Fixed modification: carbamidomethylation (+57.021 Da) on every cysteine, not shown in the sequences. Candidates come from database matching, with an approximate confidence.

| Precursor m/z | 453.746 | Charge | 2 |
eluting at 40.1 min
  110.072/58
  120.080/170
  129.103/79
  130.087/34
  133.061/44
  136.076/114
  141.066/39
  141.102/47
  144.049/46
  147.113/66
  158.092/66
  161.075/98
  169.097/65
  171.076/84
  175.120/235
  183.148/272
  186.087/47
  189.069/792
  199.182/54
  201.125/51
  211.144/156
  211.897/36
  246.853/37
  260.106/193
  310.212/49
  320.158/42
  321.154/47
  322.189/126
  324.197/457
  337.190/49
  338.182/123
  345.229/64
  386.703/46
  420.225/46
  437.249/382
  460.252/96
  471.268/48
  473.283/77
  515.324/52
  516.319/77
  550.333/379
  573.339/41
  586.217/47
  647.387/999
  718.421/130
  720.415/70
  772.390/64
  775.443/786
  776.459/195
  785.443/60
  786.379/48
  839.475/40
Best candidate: MGAPIVYR
Confidence in the match: 0.99
Not ruled out: none close
Modifications: none | Formula: C41H67N11O10S | Theoretical neutral mass: 905.4793 Da | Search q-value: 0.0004 | Termini: one end was not made by the enzyme | Stretches of unproven order: none
Peaks accounted for:
647.387,y5
189.069,b2
775.443,y7
324.197,y5^2
437.249,y3
550.333,y4
183.148,internal-PI-CO
175.120,y1
260.106,b3
211.144,internal-PI
718.421,y6
338.182,y2
136.076,imm Y
161.075,a2
158.092,y1-NH3
169.097,internal-AP
310.212,internal-PIV
321.154,y2-NH3
141.102,internal-AP-CO
420.225,y3-NH3

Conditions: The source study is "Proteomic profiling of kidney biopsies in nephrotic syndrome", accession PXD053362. This sample is of Homo sapiens origin. The sample: material: laser-microdissected kidney biopsy tissue (FFPE); clinical group: idiopathic nephrotic syndrome. Protein digestion was performed with trypsin. Instrument and fragmentation method: Orbitrap Exploris 480, HCD.